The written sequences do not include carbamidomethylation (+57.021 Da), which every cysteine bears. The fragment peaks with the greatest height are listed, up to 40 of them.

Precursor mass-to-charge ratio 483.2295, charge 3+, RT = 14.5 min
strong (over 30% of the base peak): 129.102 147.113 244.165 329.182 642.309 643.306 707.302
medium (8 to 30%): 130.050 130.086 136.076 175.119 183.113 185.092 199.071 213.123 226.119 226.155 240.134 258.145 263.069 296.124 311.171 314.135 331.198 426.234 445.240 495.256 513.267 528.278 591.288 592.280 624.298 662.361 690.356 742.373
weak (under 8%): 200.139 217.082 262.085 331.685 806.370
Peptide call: KAEPSEVDM(+15.99)NSPK 99%
Modifications: oxidation on M9
Calculated mass: 1446.6661 Da
Precursor error: +0.4 ppm
Share of listed intensity explained: 83%
Cleavages seen: 11 of 12
Protein's organism: Homo sapiens
Neutral mass: 1446.667 Da
Identified fragments: 147.113 = y1, 244.165 = y2, 331.198 = y3, 445.240 = y4, 592.280 = y5, 707.302 = y6, 806.370 = y7, 200.139 = b2, 329.182 = b3, 426.234 = b4, 513.267 = b5, 642.309 = b6, 129.102 = y1-H2O, 130.086 = y1-NH3, 226.155 = y2-H2O, 528.278 = y5-CH4SO, 643.306 = y6-CH4SO, 742.373 = y7-CH4SO, 183.113 = b2-NH3, 311.171 = b3-H2O, 495.256 = b5-H2O, 624.298 = b6-H2O, 185.092 = internal PS, 199.071 = internal SE-H2O, 217.082 = internal SE, 262.085 = internal M(+15.99)N, 263.069 = internal DM(+15.99), 296.124 = internal EPS-H2O, 314.135 = internal EPS

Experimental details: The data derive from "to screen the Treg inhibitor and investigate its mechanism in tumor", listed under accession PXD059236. The sample was prepared from Homo sapiens. Enzyme used for proteolysis: trypsin. Acquired on Orbitrap Fusion Lumos with HCD.